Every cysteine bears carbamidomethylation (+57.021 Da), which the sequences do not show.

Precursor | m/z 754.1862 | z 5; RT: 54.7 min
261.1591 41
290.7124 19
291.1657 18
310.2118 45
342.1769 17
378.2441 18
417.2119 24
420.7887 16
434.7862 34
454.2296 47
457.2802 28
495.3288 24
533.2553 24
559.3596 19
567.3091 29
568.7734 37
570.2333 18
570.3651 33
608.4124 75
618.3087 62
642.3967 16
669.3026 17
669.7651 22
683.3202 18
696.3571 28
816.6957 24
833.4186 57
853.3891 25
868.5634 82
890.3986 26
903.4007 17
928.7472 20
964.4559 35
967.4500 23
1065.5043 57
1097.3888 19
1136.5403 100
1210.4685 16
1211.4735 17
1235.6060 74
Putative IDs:
1) LGKPVIFLVNQLDSDKCDFDNIVATMHEIYGSK	90%
Molecular formula: C168H264N42O52S2; Bond coverage: 14 of 32; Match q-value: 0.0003; Neutral mass: 3765.895 Da
Matched peaks: 261.1591 IF internal | 291.1657 y3 | 310.2118 PVI internal | 342.1769 VNQ internal | 378.2441 b7(2+) | 417.2119 y7(2+) | 434.7862 b8(2+) | 454.2296 y4 | 457.2802 PVIF internal | 495.3288 b5 | 533.2553 y9(2+) | 567.3091 y5 | 568.7734 y10(2+) | 570.3651 PVIFL internal | 608.4124 b6 | 618.3087 y11(2+) | 696.3571 y6 | 833.4186 y7 | 853.3891 y22(3+) | 868.5634 b8 | 964.4559 y8 | 1065.5043 y9 | 1136.5403 y10 | 1235.6060 y11

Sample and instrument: Digested with trypsin. Spectra from Q Exactive, fragmentation method HCD.